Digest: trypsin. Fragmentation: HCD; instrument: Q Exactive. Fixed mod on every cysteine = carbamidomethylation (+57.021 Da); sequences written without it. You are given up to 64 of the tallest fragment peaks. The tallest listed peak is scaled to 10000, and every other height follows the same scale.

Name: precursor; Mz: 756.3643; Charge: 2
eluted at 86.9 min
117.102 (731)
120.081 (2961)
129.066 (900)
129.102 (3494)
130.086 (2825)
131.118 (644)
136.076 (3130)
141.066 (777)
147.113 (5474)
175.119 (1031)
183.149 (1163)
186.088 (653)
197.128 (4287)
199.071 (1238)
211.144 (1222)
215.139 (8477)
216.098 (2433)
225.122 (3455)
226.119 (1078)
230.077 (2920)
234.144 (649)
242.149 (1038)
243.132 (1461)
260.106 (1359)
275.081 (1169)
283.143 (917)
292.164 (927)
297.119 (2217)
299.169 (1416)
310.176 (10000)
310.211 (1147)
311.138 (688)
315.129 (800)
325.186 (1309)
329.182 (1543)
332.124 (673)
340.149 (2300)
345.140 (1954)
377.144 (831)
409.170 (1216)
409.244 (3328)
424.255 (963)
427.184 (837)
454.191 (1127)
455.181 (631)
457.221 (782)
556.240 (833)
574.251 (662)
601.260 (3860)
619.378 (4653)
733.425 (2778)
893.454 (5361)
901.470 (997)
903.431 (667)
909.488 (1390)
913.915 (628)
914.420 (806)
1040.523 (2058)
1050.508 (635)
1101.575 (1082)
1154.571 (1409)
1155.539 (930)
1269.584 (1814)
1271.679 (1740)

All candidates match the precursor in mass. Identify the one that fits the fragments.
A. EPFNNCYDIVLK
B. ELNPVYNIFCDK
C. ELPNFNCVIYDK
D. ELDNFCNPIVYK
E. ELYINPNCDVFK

The answer is D.

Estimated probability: 99%
Ion assignments: 147.113 y1; 310.176 y2; 409.244 y3; 619.378 y5; 733.425 y6; 893.454 y7; 1040.523 y8; 1154.571 y9; 1269.584 y10; 243.132 b2; 129.102 y1-H2O; 130.086 y1-NH3; 292.164 y2-H2O; 225.122 b2-H2O; 340.149 b3-H2O; 454.191 b4-H2O; 455.181 b4-NH3; 601.260 b5-H2O; 215.139 a2; 183.149 int. PI-CO; 211.144 int. PI; 230.077 int. DN; 275.081 int. CN; 310.211 int. PIV; 325.186 int. NPI; 377.144 int. DNF; 424.255 int. NPIV; 120.081 Imm-F; 136.076 Imm-Y